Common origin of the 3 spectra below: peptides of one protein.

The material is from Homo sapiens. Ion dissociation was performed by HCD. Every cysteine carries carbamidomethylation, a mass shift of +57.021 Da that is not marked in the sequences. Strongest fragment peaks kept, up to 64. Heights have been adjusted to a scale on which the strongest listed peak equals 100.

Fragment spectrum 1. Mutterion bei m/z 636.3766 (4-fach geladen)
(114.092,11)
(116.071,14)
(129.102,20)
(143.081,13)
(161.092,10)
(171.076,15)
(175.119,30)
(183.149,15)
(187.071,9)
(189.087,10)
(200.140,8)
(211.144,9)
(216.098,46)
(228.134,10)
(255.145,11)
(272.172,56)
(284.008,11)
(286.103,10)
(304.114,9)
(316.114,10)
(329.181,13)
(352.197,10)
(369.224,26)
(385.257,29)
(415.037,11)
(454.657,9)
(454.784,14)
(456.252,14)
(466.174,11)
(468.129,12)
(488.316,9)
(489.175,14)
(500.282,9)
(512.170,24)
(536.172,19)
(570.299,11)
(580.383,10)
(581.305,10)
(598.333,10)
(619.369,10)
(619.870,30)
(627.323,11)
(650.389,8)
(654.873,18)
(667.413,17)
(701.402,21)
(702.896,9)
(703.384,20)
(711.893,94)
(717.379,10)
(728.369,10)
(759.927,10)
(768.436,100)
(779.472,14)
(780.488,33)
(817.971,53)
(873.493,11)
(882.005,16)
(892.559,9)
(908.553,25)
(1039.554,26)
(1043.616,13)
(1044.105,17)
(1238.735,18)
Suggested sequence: TNIKPILQVINIRPITTGNSPPR (0.99)
Interpreted peaks:
- y1, 175.12
- int(PI-CO), 183.15
- int(NI-CO), 200.14
- int(PI), 211.14
- b2, 216.10
- int(NI), 228.13
- y2-NH3, 255.15
- y2, 272.17
- b3, 329.18
- y3-NH3, 352.20
- y3, 369.22
- b8^2, 454.78
- y4, 456.25
- y5, 570.30
- y11^2, 598.33
- y6, 627.32
- b6-NH3, 650.39
- y12^2, 654.87
- b6, 667.41
- y13-H2O^2, 702.90
- y13-NH3^2, 703.38
- y13^2, 711.89
- y7, 728.37
- y14-NH3^2, 759.93
- y14^2, 768.44
- y15^2, 817.97
- y16-NH3^2, 873.49
- y16^2, 882.01
- b8, 908.55
- y10, 1039.55
- y19^2, 1043.62

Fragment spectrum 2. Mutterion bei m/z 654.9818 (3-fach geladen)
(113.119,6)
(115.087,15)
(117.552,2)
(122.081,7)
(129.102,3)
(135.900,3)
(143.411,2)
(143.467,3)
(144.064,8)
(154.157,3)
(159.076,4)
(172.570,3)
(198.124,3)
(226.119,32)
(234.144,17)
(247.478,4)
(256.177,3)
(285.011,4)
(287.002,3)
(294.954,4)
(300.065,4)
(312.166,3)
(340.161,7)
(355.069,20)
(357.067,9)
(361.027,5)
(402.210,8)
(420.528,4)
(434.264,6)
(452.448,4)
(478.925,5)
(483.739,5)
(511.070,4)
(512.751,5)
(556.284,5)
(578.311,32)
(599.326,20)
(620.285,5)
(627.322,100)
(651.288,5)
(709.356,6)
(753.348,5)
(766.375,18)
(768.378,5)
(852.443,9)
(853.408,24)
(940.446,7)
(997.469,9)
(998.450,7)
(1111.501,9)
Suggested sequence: ASSRPQPQNGSSGMGSTVSK (0.99)
Interpreted peaks:
- y1-H2O, 129.10
- b2, 159.08
- int(PQ-CO), 198.12
- int(PQ), 226.12
- y2, 234.14
- int(PQN), 340.16
- b4, 402.21
- y4, 434.26
- b9^2, 483.74
- y6, 578.31
- a6, 599.33
- y13^2, 620.29
- b6, 627.32
- y7, 709.36
- y8, 766.38
- b8, 852.44
- y9, 853.41
- y10, 940.45
- y11, 997.47
- y12, 1111.50

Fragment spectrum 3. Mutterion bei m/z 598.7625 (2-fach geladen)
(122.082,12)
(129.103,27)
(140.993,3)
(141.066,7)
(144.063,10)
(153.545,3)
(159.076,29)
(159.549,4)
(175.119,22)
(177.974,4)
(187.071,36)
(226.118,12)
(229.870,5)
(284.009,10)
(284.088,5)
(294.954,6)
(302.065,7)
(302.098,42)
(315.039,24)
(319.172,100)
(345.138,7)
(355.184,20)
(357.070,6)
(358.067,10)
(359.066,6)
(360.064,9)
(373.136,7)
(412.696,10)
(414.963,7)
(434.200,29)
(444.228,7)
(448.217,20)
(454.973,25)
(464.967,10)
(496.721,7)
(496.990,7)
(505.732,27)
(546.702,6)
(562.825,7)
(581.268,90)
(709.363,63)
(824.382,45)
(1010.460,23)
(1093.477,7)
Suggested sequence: GEDADKFDGSR (0.99)
Interpreted peaks:
- a2, 159.08
- y1, 175.12
- b2, 187.07
- b3-H2O, 284.09
- b3, 302.10
- y3, 319.17
- a4, 345.14
- y6^2, 355.18
- b4, 373.14
- y7^2, 412.70
- y4, 434.20
- y8^2, 448.22
- y9-H2O^2, 496.72
- y9^2, 505.73
- y5, 581.27
- y6, 709.36
- y7, 824.38
- y9, 1010.46

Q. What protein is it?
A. Replication protein A 70 kDa DNA-binding subunit (RPA1, P27694).

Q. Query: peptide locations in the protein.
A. TNIKPILQVINIRPITTGNSPPR (19-41), ASSRPQPQNGSSGMGSTVSK (138-157), GEDADKFDGSR (362-372).

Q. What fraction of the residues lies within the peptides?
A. Coverage 9% (54/616 residues).